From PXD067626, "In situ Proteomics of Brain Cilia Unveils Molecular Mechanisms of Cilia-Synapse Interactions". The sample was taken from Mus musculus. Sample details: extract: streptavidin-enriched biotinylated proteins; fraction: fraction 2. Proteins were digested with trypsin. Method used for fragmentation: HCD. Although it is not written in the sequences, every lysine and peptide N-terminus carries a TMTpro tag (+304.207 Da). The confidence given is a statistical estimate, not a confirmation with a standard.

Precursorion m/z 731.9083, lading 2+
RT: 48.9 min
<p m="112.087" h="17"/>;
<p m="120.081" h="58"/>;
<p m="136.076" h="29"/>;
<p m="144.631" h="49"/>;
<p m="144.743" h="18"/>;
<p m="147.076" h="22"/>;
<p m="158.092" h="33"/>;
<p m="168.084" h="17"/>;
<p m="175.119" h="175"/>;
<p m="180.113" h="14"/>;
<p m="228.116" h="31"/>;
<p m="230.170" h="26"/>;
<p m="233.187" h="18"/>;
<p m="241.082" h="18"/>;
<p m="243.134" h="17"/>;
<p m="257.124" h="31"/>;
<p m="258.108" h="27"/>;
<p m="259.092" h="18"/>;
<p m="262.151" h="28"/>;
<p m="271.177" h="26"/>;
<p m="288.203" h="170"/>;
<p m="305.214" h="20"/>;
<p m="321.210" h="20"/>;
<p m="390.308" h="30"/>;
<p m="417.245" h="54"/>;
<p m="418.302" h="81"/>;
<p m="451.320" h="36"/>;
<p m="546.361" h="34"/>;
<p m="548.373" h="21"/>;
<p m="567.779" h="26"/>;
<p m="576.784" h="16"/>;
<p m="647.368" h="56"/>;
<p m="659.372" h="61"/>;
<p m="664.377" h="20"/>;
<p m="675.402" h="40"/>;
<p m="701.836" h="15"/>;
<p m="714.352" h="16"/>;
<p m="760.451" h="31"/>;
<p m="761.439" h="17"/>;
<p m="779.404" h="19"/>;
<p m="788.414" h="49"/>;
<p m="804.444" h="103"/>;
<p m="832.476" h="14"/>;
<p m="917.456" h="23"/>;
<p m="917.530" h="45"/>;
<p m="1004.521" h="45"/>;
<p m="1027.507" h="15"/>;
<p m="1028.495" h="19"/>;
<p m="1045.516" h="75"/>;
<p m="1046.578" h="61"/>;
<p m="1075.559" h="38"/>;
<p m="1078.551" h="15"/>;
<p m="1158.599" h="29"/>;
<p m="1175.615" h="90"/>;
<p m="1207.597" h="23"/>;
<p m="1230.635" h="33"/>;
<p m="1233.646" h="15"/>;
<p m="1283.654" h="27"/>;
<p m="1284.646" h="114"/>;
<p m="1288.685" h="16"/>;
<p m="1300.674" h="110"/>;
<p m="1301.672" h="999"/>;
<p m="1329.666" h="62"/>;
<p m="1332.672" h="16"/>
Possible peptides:
1. IQEELEELR, 0.99
Modified residues: only the fixed ones; Molecular formula: C57[13C]7H108N14[15N]2O22; Monoisotopic mass: 1461.8000 Da; Mass error: +1.4 ppm; Explained intensity: 36%; Bonds covered: 8 of 8; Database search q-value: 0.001; Source protein: Ribosome-binding protein 1 (Rrbp1, Q6ZPS0); Residues: 719-727; Taxon: Mus musculus; Measured neutral mass: 1461.802 Da
Peak annotations:
<p m="112.087" h="17"/> <R-17 immonium>;
<p m="120.081" h="58"/> <n/a>;
<p m="136.076" h="29"/> <n/a>;
<p m="144.631" h="49"/> <n/a>;
<p m="144.743" h="18"/> <n/a>;
<p m="147.076" h="22"/> <n/a>;
<p m="158.092" h="33"/> <y1-17>;
<p m="168.084" h="17"/> <n/a>;
<p m="175.119" h="175"/> <y1>;
<p m="180.113" h="14"/> <n/a>;
<p m="228.116" h="31"/> <n/a>;
<p m="230.170" h="26"/> <n/a>;
<p m="233.187" h="18"/> <n/a>;
<p m="241.082" h="18"/> <n/a>;
<p m="243.134" h="17"/> <n/a>;
<p m="257.124" h="31"/> <n/a>;
<p m="258.108" h="27"/> <n/a>;
<p m="259.092" h="18"/> <n/a>;
<p m="262.151" h="28"/> <n/a>;
<p m="271.177" h="26"/> <y2-17>;
<p m="288.203" h="170"/> <y2>;
<p m="305.214" h="20"/> <cleaved tag>;
<p m="321.210" h="20"/> <n/a>;
<p m="390.308" h="30"/> <a1>;
<p m="417.245" h="54"/> <y3>;
<p m="418.302" h="81"/> <b1>;
<p m="451.320" h="36"/> <n/a>;
<p m="546.361" h="34"/> <b2>;
<p m="548.373" h="21"/> <n/a>;
<p m="567.779" h="26"/> <n/a>;
<p m="576.784" h="16"/> <n/a>;
<p m="647.368" h="56"/> <n/a>;
<p m="659.372" h="61"/> <y5>;
<p m="664.377" h="20"/> <n/a>;
<p m="675.402" h="40"/> <b3>;
<p m="701.836" h="15"/> <n/a>;
<p m="714.352" h="16"/> <n/a>;
<p m="760.451" h="31"/> <n/a>;
<p m="761.439" h="17"/> <n/a>;
<p m="779.404" h="19"/> <n/a>;
<p m="788.414" h="49"/> <y6>;
<p m="804.444" h="103"/> <b4>;
<p m="832.476" h="14"/> <n/a>;
<p m="917.456" h="23"/> <y7>;
<p m="917.530" h="45"/> <b5>;
<p m="1004.521" h="45"/> <n/a>;
<p m="1027.507" h="15"/> <y8-18>;
<p m="1028.495" h="19"/> <y8-17>;
<p m="1045.516" h="75"/> <y8>;
<p m="1046.578" h="61"/> <b6>;
<p m="1075.559" h="38"/> <n/a>;
<p m="1078.551" h="15"/> <n/a>;
<p m="1158.599" h="29"/> <b7-17>;
<p m="1175.615" h="90"/> <b7>;
<p m="1207.597" h="23"/> <n/a>;
<p m="1230.635" h="33"/> <n/a>;
<p m="1233.646" h="15"/> <n/a>;
<p m="1283.654" h="27"/> <n/a>;
<p m="1284.646" h="114"/> <n/a>;
<p m="1288.685" h="16"/> <b8>;
<p m="1300.674" h="110"/> <n/a>;
<p m="1301.672" h="999"/> <n/a>;
<p m="1329.666" h="62"/> <n/a>;
<p m="1332.672" h="16"/> <n/a>